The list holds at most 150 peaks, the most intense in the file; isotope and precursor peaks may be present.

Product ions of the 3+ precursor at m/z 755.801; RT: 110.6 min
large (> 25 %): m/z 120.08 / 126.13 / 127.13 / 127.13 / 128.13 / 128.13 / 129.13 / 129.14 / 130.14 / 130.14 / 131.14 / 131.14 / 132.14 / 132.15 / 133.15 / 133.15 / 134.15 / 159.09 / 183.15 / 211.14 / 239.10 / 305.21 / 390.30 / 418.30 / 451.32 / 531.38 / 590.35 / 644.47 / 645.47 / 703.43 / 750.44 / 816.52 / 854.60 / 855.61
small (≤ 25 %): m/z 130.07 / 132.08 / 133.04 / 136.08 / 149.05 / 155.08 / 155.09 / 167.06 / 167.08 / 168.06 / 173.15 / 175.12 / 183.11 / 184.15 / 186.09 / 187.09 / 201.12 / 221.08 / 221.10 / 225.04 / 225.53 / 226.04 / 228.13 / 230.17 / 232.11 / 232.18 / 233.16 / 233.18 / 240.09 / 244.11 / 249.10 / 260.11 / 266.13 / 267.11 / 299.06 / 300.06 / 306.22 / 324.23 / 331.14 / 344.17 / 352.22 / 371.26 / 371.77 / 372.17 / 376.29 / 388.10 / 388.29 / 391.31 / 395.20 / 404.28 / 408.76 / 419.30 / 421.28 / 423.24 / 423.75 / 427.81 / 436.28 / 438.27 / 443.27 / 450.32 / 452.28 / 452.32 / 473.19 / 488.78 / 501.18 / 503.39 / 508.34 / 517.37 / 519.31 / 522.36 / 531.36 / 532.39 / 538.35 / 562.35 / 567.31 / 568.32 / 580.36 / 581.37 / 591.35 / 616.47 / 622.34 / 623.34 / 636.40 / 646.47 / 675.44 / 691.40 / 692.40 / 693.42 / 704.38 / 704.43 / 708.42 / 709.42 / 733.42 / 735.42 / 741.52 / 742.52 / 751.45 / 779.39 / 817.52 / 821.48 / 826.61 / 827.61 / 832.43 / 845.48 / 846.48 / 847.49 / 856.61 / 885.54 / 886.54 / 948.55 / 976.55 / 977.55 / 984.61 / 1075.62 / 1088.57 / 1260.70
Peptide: [TMTpro]-ILLPLPILNEHQEK[TMTpro]
Assignment confidence: 99%
Formula: C93[13C]14H179N21[15N]4O27
Share of listed intensity explained: 66%
Backbone bonds with an ion: 10 of 13
Source protein: XIAP associated factor 1 (Xaf1, A0ABK0M5E1)
Fragment matches:
reporter: 126.13
reporter: 127.13
reporter: 127.13
reporter: 128.13
reporter: 128.13
reporter: 129.13
reporter: 129.14
reporter: 130.14
reporter: 130.14
reporter: 131.14
reporter: 131.14
reporter: 132.14
reporter: 132.15
reporter: 133.15
reporter: 133.15
reporter: 134.15
cleaved tag: 305.21
cleaved tag 13C: 306.22
int(LLP): 324.23
a1: 390.30
a1 13C: 391.31
b1: 418.30
b1 13C: 419.30
int(LPLP): 421.28
y4^2: 423.24
y4^2 13C: 423.75
int(PILN): 438.27
y1: 451.32
y1 13C: 452.32
a2: 503.39
b2: 531.38
b2 13C: 532.39
y2-18: 562.35
int(PILNE): 567.31
int(PILNE) 13C: 568.32
y2: 580.36
y2 13C: 581.37
a3: 616.47
b3: 644.47
b3 13C: 645.47
b3 13C2: 646.47
y3-17: 691.40
y3-17 13C: 692.40
int(PILNEH): 704.38
y3: 708.42
y3 13C: 709.42
b4: 741.52
b4 13C: 742.52
a5: 826.61
a5 13C: 827.61
y4: 845.48
y4 13C: 846.48
y4 13C2: 847.49
b5: 854.60
b5 13C: 855.61
b5 13C2: 856.61
y6: 1088.57
Probably co-isolated: [TMTpro]-VDAILC[Carbamidomethyl]VAGGWAGGNAK[TMTpro]/3 at m/z 756.42, with b2 519.31, y2 522.36, b3 590.35, y3 636.40, y4 693.42, b4 703.43, y5 750.44, b5 816.52, y6 821.48, b6 976.55, b7 1075.62, b10 1260.70

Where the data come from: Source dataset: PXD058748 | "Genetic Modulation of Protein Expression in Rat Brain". Sampled organism(s): Rattus norvegicus. The sample: material: whole brain. The protease used was trypsin. Acquired on Orbitrap Fusion with HCD.